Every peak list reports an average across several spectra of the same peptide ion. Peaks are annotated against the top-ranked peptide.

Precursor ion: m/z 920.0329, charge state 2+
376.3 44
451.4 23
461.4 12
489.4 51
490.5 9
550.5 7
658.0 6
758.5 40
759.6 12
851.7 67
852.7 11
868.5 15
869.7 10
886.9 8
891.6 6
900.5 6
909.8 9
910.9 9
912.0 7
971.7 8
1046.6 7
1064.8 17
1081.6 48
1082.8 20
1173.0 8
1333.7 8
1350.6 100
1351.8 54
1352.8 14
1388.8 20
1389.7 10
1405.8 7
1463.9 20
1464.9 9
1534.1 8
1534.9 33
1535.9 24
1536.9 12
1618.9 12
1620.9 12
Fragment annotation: y1 = 451.4, y2 = 550.5, y5 = 868.5, y7 = 1081.6, y10 = 1350.6, y11 = 1463.9, b1 = 376.3, b2 = 489.4, b5 = 758.5, b7 = 971.7, b11 = 1388.8, y10-NH3 = 1333.7, a2 = 461.4, prec-H2O^2 = 910.9, b2 iso1 = 490.5, b5 iso1 = 759.6, y5 iso1 = 869.7, y10 iso1 = 1351.8, b11 iso1 = 1389.7, y11 iso1 = 1464.9
Call: [+304.2054]-ALPGDNVGFNVK[+304.2054]
ID confidence: very high, 99%
Close rivals: nothing close
Calculated mass: 1838.0512 Da
Bond coverage: 6 of 11
Order taken from the database: P3-D5, N6-V7, G8-N10

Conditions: The sample comes from Arabidopsis thaliana. Precursor fragmentation: CID. Fragment masses are of low resolution, good to about 0.5 m/z.